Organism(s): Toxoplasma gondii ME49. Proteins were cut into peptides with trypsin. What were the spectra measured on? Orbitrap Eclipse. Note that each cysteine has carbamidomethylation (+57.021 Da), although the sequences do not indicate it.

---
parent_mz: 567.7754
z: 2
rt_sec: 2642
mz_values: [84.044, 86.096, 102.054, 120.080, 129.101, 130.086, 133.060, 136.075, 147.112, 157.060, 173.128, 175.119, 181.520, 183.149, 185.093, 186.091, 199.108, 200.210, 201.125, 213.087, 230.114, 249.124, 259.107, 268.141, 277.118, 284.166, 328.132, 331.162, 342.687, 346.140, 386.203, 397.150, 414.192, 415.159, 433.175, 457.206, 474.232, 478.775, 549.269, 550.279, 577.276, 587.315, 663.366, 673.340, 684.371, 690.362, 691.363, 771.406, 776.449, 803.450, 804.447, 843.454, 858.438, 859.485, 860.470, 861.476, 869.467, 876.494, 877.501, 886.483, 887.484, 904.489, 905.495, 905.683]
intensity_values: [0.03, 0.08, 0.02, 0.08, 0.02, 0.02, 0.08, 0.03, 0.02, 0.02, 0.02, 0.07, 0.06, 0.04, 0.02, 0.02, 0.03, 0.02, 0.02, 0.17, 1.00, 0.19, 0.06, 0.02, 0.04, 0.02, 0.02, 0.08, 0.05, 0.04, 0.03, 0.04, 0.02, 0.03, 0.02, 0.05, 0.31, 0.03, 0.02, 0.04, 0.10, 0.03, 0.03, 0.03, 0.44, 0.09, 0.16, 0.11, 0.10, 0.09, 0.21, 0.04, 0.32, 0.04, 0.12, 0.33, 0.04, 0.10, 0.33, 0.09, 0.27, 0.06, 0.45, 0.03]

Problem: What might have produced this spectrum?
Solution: EFSSPLPSDR
Chance of being right: 99%
Also possible: none found

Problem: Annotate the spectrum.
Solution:
- y(1)+, 175.119
- y(4)+, 474.232
- y(5)+, 587.315
- y(6)+, 684.371
- y(6)++, 342.687
- y(7)+, 771.406
- y(7)++, 386.203
- y(8)+, 858.438
- b(2)+, 277.118
- y(4)-NH3+, 457.206
- b(2)-H2O+, 259.107
- b(3)-H2O+, 346.140
- b(4)-H2O+, 433.175
- a(1)+, 102.054
- a(2)+, 249.124
- Imm-E-H2O, 84.044
- Imm-L/I, 86.096
- Imm-F, 120.080

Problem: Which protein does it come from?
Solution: Cupin domain-containing protein (TGME49_213040, S8F8V9), residues 256 to 265.